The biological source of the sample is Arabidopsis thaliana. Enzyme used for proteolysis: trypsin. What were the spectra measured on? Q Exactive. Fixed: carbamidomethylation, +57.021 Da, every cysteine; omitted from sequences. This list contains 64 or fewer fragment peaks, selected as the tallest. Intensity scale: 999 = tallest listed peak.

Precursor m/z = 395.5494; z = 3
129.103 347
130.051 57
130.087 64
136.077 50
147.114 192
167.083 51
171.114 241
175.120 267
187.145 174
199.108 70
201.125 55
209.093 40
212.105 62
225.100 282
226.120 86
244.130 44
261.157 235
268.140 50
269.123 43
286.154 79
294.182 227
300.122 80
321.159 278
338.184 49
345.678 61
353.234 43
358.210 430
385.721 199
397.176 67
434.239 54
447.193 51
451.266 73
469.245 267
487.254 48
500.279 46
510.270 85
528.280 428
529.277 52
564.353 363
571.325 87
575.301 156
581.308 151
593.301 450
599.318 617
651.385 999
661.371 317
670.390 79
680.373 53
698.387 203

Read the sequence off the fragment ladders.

Precursor: m/z 395.5494; charge: 3+; neutral mass: 1183.626 Da.

With water plus a proton (19.018) as the starting point, the y ladder from the C-terminus reads:
y1 147.114: +128.096 = K
y2 261.157: +114.043 = N
y3 358.210: +97.053 = P
y4 487.254: +129.044 = E
Difference between MH+ and the last y ion: 697.38 = a stretch of undetermined residues

Starting from a proton (1.007), the b series reads from the N-terminus:
b2 286.154: +285.147 = a mass that would fit E + R, or V + W
b4 528.280: +242.126 = a mass that would fit E + L/I, or K + N
b5 599.318: +71.038 = A
b6 698.387: +99.069 = V

Partial sequence: (285.147 Da)(242.126 Da)AVEPNK.

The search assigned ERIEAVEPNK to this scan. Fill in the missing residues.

The gap of 285.147 is ER, calculated 285.144.
The gap of 242.126 is IE, calculated 242.127.
Total: 1183.620 Da calculated, 1183.626 Da from the precursor.

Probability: 0.99
Identified fragments:
147.11	y(1) +K
261.16	y(2) +N
358.21	y(3) +P
487.25	y(4) +E
244.13	y(4)++
286.15	b(2) +ER
528.28	b(4) +IE
599.32	b(5) +A
698.39	b(6) +V
129.10	y(1)-H2O
130.09	y(1)-NH3
469.25	y(4)-H2O
268.14	b(2)-H2O
269.12	b(2)-NH3
510.27	b(4)-H2O
581.31	b(5)-H2O
680.37	b(6)-H2O
571.33	a(5)
670.39	a(6)